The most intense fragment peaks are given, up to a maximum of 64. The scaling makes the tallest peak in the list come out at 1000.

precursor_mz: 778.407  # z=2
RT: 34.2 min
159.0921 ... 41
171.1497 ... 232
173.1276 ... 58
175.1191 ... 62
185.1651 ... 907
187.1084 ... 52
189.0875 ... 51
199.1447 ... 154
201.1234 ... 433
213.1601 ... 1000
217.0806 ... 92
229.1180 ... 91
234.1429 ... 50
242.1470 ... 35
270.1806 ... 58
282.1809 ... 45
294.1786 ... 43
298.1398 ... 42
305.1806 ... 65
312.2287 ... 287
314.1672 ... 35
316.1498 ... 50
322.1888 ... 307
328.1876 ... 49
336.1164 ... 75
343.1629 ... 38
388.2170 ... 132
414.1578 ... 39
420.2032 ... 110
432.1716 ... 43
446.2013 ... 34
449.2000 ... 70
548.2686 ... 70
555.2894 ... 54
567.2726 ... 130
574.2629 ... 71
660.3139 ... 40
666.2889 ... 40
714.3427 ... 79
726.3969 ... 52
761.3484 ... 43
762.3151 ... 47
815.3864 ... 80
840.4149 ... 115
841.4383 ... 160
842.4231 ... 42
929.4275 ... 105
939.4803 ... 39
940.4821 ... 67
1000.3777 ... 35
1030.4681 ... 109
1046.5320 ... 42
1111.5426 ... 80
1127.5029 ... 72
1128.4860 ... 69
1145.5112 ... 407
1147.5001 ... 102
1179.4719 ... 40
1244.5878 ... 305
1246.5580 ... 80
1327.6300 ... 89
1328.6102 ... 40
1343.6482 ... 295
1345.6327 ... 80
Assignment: IVVVDTNTFFDASK [very strong, 99%]
PTMs: none
Chemical formula: C71H110N16O23
Matched intensity: 61%
Bonds covered: 11 of 13
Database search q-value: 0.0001
Peak labels: internal-VV-28 171.1497, a2 185.1651, internal-DT-28 189.0875, internal-VV 199.1447, b2 213.1601, internal-DT 217.0806, y2 234.1429, internal-VDT-18 298.1398, y3 305.1806, b3 312.2287, internal-VVD 314.1672, internal-VDT 316.1498, y4 420.2032, internal-DTNT 432.1716, y5 567.2726, y6 714.3427, y7 815.3864, y8 929.4275, y9 1030.4681, y10-18 1127.5029, y10-17 1128.4860, y10 1145.5112, y11 1244.5878, y12 1343.6482

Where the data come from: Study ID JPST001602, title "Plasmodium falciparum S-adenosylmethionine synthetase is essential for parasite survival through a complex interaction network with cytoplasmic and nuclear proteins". Digestion protease: trypsin. Note that fragmentation was by HCD.